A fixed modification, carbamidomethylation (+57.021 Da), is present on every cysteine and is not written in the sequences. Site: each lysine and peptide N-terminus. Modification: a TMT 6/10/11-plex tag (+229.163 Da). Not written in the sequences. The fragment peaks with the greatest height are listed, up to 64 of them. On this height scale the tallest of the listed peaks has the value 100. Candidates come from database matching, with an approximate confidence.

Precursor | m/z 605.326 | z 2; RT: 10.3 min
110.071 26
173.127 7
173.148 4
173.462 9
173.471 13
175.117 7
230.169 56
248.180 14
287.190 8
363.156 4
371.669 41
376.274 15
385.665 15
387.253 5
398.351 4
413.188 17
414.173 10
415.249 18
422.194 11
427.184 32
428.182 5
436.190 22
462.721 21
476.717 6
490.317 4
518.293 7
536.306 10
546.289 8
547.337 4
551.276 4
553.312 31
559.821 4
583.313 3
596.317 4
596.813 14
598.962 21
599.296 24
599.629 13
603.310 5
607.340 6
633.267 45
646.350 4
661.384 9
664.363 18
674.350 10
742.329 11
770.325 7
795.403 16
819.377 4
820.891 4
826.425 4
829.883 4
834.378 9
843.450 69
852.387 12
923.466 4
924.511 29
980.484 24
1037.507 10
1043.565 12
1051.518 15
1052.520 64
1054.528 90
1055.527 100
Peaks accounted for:
cleaved tag: 230.169
b1: 287.190
y1: 376.274
a2: 387.253
b2: 415.249
a3: 518.293
y2: 536.306
b3: 546.289
precursor-H2O++: 596.317
precursor-NH3++: 596.813
b4: 603.310
y3: 607.340
y4-H2O: 646.350
y4: 664.363
b5: 674.350
y5: 795.403
b6: 834.378
y6: 923.466
First choice: GQMGACK, probable
Molecular formula: C44[13C]8H90N12[15N]2O14S2; Calculated monoisotopic mass: 1208.6411 Da; Intensity explained: 20%; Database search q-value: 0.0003; Source protein: Putative vacuolar-protein sorting-associated protein (CTHT_0026570, G0S6K8); Residues: 57-63; Organism: Chaetomium thermophilum; Measured neutral mass: 1208.637 Da

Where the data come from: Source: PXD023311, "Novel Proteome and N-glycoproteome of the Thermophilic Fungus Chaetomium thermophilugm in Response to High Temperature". Sample species: Thermochaetoides thermophila. Recorded for this sample: strain: CGMCC 3.17990; material: mycelium; medium: CCM medium; time: 3 days growth; temperature: 30, 50 and 55 °C mixed in one TMT set; fraction: 12. Protease: trypsin. Instrument used: Q Exactive Plus. Fragmentation used: HCD.